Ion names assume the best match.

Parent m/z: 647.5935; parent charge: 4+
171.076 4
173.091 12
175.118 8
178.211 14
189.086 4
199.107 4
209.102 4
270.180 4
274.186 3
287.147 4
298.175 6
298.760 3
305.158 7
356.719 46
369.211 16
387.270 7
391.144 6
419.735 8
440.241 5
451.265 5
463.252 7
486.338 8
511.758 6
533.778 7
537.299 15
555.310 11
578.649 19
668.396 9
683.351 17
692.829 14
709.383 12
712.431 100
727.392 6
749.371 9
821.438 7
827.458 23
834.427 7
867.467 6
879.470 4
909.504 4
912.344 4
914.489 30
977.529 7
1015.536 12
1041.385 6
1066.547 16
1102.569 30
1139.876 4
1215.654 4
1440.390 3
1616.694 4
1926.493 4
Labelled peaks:
821.438,y7
977.529,y9 +GV
209.102,b2 +AH
692.829,b13^2
749.371,b14^2 +I
834.427,b16^2 +LG
537.299,y10-NH3^2
879.470,y16-NH3^2
Best candidate: AHGSALFERGETQILGVTTLDMIK - probable, 90%
Modified residues: none | Precursor mass error: -1.0 ppm | Matched intensity: 11% | Bonds covered: 6 of 23 | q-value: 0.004 | Protein match: Polyribonucleotide nucleotidyltransferase (pnp, A0QVQ5) | Protein positions: 369-392 | Taxon: Mycolicibacterium smegmatis | Measured neutral mass: 2586.345 Da
Probably co-isolated: TAPTVASVLSTSDPEVIVR, charge 3, m/z 648.02; its peaks: b2 173.091, y1 175.118, y2 274.186, y3 387.270, y4 486.338, y6 712.431, b8 727.392, y7 827.458, y8 914.489, y9 1015.536, y10 1102.569, y11 1215.654

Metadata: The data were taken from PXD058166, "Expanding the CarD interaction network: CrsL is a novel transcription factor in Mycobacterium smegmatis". Sampled organism(s): Mycolicibacterium smegmatis. For digestion, trypsin was used. Recorded with HCD fragmentation (instrument: Orbitrap Fusion Lumos).